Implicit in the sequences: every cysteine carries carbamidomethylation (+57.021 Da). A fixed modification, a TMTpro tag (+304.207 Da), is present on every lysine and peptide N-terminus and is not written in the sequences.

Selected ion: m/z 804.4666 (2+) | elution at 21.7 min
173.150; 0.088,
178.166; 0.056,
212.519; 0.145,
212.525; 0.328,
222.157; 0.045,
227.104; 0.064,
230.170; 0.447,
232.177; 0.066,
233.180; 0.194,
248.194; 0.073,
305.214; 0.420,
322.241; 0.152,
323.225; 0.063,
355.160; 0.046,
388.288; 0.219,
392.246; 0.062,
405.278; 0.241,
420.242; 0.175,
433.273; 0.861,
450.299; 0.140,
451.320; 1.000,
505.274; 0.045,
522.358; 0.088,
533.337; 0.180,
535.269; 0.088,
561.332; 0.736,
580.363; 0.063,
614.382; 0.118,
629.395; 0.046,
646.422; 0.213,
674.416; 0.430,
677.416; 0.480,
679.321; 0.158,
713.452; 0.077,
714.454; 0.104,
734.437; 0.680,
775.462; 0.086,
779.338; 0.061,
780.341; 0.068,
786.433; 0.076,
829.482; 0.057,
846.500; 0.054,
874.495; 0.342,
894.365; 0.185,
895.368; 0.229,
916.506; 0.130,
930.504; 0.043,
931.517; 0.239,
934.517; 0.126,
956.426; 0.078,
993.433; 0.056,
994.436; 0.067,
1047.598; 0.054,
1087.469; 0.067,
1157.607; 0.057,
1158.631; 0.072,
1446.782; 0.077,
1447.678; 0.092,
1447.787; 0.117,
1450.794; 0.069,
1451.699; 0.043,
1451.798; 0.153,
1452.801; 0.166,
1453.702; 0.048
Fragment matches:
m/z 451.320: y1
m/z 433.273: b1
m/z 561.332: b2
m/z 734.437: y4
m/z 677.416: y3
m/z 674.416: b3
m/z 305.214: tag ion
m/z 874.495: b5
m/z 405.278: a1
m/z 931.517: b6
m/z 646.422: a3
m/z 533.337: a2
m/z 916.506: y6-H2O
m/z 934.517: y6
m/z 786.433: b4-NH3
m/z 1158.631: y8-NH3
m/z 227.104: int PE
m/z 580.363: y2
m/z 1157.607: b8
m/z 846.500: a5
m/z 1047.598: y7
m/z 355.160: int EAGP
Likeliest peptide: QQLEAGPEK - 99%
Formula: C58[13C]14H120N14[15N]4O22
Calculated mass: 1606.9176 Da
Mass error: +0.7 ppm
Intensity explained: 58%
Bond coverage: 7 of 8
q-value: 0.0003
Precursor neutral mass: 1606.919 Da

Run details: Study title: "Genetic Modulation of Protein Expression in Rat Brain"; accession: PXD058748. organism=Rattus norvegicus. Digested with trypsin. Recorded with HCD fragmentation (instrument: Orbitrap Fusion).